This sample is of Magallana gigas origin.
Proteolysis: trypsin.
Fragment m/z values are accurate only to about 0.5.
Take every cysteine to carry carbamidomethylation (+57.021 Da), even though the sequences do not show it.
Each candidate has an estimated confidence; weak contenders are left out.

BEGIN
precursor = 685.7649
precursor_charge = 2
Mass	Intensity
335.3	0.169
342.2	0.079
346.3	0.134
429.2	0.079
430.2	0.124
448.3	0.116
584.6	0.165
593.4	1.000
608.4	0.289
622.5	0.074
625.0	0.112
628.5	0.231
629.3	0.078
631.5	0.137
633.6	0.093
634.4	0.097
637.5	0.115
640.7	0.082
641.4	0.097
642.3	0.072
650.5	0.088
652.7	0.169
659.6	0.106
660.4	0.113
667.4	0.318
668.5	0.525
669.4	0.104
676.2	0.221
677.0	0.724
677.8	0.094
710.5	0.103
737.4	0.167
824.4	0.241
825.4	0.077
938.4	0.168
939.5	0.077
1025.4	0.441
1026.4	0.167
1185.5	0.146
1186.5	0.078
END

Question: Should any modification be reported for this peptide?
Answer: No modification to report.

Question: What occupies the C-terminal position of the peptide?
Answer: Residue: arginine (R).

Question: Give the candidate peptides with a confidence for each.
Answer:
- NACSNSECLCR (0.99)

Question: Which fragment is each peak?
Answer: y2 = 335.3, y3 = 448.3, y4 = 608.4, y5 = 737.4, y6 = 824.4, y7 = 938.4, y8 = 1025.4, y9 = 1185.5, y9^2 = 593.4, b3 = 346.3, b6 = 634.4, y3-H2O = 430.2, precursor-H2O^2 = 677.0, y6+i = 825.4, y7+i = 939.5, y8+i = 1026.4, y9+i = 1186.5

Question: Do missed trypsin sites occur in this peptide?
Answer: The peptide contains none.

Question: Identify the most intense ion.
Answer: At m/z 593.4: y9^2, corresponding to the last 9 residues (CSNSECLCR), charge 2+.

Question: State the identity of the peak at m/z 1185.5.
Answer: The signal at m/z 1185.5 corresponds to y9, namely the last 9 residues (CSNSECLCR), charge 1+.

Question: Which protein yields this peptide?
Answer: Novel STAND NTPase 3 domain-containing protein (A0A8W8JQM0), residues 356 to 366.